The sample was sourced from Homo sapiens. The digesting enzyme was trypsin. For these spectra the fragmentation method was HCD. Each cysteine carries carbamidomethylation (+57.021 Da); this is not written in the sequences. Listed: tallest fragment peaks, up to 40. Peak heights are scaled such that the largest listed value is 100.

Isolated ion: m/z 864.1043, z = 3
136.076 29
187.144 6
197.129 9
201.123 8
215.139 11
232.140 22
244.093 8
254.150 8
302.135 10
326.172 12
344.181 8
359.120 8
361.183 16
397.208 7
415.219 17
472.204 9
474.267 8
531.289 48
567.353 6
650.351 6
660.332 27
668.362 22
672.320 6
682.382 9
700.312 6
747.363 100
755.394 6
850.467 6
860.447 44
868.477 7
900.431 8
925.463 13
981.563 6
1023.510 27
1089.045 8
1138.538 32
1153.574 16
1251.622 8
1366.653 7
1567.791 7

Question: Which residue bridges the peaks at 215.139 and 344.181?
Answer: It works out to 129.042, which fits glutamate (E) (residue mass 129.043).

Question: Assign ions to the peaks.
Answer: 232.140 -> y2, 361.183 -> y3, 474.267 -> y4, 531.289 -> y5, 660.332 -> y6, 747.363 -> y7, 860.447 -> y8, 1023.510 -> y9, 1138.538 -> y10, 1251.622 -> y11, 1366.653 -> y12, 215.139 -> b2, 344.181 -> b3, 415.219 -> b4, 668.362 -> b7, 755.394 -> b8, 868.477 -> b9, 981.563 -> b10, 1567.791 -> b15, 197.129 -> b2-H2O, 326.172 -> b3-H2O, 397.208 -> b4-H2O, 650.351 -> b7-H2O, 850.467 -> b9-H2O, 187.144 -> a2, 201.123 -> int SI, 244.093 -> int DQ, 254.150 -> int PGV, 302.135 -> int TEA, 359.120 -> int DQD, 472.204 -> int LDQD, 567.353 -> int PGVSIL, 136.076 -> imm Y

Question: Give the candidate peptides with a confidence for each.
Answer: LTEAPGVSILDQDLDYLSEGLEGR 0.99

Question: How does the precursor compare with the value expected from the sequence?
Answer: The deviation from the calculated m/z of 864.1009 is +3.9 ppm.

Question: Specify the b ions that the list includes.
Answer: b2, b3, b4, b7, b8, b9, b10 and b15.

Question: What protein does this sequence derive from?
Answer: Oxidative stress-induced growth inhibitor 1 (OSGIN1, Q9UJX0), residues 57 to 80.